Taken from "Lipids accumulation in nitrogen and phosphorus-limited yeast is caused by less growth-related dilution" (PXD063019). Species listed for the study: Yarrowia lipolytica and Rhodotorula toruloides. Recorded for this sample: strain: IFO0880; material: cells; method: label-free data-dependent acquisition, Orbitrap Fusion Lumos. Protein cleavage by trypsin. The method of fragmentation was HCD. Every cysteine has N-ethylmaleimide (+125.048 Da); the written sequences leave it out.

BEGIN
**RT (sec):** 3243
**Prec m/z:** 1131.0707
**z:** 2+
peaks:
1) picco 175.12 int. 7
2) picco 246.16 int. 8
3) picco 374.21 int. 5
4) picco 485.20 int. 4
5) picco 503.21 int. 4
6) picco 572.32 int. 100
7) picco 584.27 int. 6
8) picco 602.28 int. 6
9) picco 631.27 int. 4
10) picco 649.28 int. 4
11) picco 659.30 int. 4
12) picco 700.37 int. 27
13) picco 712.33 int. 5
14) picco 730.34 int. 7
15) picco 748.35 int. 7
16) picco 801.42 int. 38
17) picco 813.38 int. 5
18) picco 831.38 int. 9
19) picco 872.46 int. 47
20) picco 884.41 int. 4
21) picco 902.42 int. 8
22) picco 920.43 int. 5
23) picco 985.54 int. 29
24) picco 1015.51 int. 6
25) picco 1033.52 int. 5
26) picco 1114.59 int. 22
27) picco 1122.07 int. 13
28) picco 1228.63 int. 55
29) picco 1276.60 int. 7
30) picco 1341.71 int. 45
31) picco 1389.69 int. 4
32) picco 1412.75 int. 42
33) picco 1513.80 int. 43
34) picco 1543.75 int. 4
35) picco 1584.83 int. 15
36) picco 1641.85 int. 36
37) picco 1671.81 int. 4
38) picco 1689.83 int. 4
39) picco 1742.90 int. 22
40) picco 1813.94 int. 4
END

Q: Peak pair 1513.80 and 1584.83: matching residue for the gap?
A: Observed 71.03, residue mass 71.04, matched to alanine (A).

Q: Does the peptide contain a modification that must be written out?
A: No.

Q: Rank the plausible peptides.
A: {"VSSSSATGATALNELATQPTQAR": 0.99}

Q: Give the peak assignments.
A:
ion	m/z
y1	175.12
y2	246.16
y3	374.21
y5	572.32
b7-H2O	602.28
b8-H2O	659.30
y6	700.37
b9-H2O	730.34
b9	748.35
y7	801.42
b10-H2O	831.38
y8	872.46
b11-H2O	902.42
b11	920.43
y9	985.54
b12-H2O	1015.51
b12	1033.52
y10	1114.59
prec-H2O^2	1122.07
y11	1228.63
b14	1276.60
y12	1341.71
b15	1389.69
y13	1412.75
y14	1513.80
b17-H2O	1543.75
y15	1584.83
y16	1641.85
b18-H2O	1671.81
b18	1689.83
y17	1742.90
y18	1813.94

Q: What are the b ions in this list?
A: b9, b11, b12, b14, b15 and b18.

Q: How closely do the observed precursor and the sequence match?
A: Using the theoretical m/z of 1131.0720, one obtains an error of -1.2 ppm.